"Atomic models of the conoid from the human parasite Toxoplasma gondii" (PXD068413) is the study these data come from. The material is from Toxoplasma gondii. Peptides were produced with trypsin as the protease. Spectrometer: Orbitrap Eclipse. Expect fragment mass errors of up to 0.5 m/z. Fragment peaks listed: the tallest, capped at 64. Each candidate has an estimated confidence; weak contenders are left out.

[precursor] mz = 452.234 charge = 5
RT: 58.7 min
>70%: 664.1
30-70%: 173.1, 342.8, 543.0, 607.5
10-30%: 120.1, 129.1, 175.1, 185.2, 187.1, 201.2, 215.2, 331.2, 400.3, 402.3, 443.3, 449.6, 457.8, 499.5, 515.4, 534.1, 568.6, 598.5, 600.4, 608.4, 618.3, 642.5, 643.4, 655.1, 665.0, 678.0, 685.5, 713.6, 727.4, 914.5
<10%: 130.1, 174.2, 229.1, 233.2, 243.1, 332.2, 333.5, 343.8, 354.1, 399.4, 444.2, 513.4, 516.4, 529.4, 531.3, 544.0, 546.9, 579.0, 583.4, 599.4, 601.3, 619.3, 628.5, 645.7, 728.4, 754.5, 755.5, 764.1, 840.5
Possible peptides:
1. GKDTESITVLESVVDHTDRR (99%)
Mods: none
Formula: C93H157N29O36
Calculated mass: 2256.1346 Da
Bonds covered: 13 of 19
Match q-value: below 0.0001
Protein's organism: Toxoplasma gondii
Order taken from the database: G1-T4, H16-D18
Peak assignments: 664.1 [y(11)²⁺]; 543.0 [y(9)²⁺]; 607.5 [y(10)²⁺]; 342.8 [y(5)²⁺]; 402.3 [b(4)]; 175.1 [y(1)]; 331.2 [y(2)]; 400.3 [y(6)²⁺]; 600.4 [b(6)-H2O]; 618.3 [b(6)]; 914.5 [b(9)-NH3]; 499.5 [y(8)²⁺]; 713.6 [y(12)²⁺]; 443.3 [y(11)³⁺]; 764.1 [y(13)²⁺]; 529.4 [y(4)-H2O]; 531.3 [b(5)]; 513.4 [b(5)-H2O]